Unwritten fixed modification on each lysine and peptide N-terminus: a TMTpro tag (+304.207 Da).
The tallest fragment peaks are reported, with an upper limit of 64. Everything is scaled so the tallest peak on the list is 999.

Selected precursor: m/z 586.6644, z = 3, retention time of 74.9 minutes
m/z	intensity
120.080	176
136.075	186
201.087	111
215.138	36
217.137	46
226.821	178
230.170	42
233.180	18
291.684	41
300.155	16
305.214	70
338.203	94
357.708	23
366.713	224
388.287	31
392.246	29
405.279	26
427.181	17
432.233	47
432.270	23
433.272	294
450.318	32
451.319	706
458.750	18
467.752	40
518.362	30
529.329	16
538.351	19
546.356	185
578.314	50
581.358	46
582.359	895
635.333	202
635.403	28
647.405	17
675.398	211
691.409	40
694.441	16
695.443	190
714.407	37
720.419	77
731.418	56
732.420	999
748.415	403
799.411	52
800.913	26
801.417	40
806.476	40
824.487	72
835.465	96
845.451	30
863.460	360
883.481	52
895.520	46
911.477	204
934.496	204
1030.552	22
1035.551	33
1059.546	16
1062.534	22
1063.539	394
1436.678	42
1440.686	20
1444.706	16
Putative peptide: QIEGMAEIMK, 0.99
Modified residues: only the fixed ones | Elemental formula: C64[13C]14H134N14[15N]4O22S2 | Backbone bonds with an ion: 9 of 9 | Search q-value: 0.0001 | Observed mass: 1756.971 Da | Order taken from the database: none
Matched peaks:
201.087 internal AE
291.684 y2(2+)
300.155 internal IEG
305.214 tag ion
405.279 a1
433.272 b1
451.319 y1
518.362 a2
529.329 b2-NH3
546.356 b2
582.359 y2
647.405 a3
675.398 b3
695.443 y3
714.407 b4-H2O
732.420 b4
806.476 y4-H2O
824.487 y4
835.465 a5
845.451 b5-H2O
863.460 b5
895.520 y5
934.496 b6
1035.551 a7
1063.539 b7

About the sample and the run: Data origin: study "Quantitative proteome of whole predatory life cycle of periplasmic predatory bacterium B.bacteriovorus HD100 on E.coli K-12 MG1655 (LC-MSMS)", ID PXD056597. Species sampled: Bdellovibrio bacteriovorus HD100. The sample: strain: HD100 and K-12 MG1655; material: cell pellet; genotype: wild type; medium: Ca/HEPES buffer. Cleavage enzyme: trypsin. The data come from Orbitrap Fusion Lumos.